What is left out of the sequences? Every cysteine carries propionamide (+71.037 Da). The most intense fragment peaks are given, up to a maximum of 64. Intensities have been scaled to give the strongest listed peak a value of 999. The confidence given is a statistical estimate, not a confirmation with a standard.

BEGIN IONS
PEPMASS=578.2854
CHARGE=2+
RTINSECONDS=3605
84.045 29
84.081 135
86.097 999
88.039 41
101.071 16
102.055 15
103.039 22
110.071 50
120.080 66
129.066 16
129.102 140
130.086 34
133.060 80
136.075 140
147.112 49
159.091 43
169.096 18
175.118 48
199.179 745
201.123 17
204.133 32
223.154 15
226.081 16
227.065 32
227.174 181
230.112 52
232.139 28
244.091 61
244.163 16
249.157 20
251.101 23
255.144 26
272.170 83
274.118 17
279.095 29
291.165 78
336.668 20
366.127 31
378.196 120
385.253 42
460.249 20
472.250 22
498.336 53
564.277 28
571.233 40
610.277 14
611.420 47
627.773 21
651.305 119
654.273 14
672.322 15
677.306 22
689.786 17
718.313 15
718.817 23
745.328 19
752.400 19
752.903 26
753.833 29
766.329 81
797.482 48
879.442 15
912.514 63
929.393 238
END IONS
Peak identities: 147.112 (y1); 204.133 (y2); 291.165 (y3); 378.196 (y4); 564.277 (y5); 651.305 (y6); 766.329 (y7); 929.393 (y8); 227.174 (b2); 129.102 (y1-H2O); 130.086 (y1-NH3); 199.179 (a2); 251.101 (int YD-CO); 274.118 (int SW); 279.095 (int YD); 366.127 (int YDS); 84.081 (imm K-NH3); 86.097 (imm L/I); 88.039 (imm D); 136.075 (imm Y); 159.091 (imm W)
Interpretation: LIYDSWSSGK (99%)
Modifications: none; Mass error: -3.9 ppm; Bonds covered: 8 of 9; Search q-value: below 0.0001; Protein: Ketimine reductase mu-crystallin (CRYM, Q14894); Protein's organism: Homo sapiens

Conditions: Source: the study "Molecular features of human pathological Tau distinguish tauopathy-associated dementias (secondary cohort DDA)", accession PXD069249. The analysed material came from Homo sapiens. Experimental condition: material: brain tissue, Brodmann area 39; extract: sarkosyl-insoluble fraction; clinical group: corticobasal degeneration. Proteins were digested with trypsin. Which instrument and fragmentation? Q Exactive HF and HCD.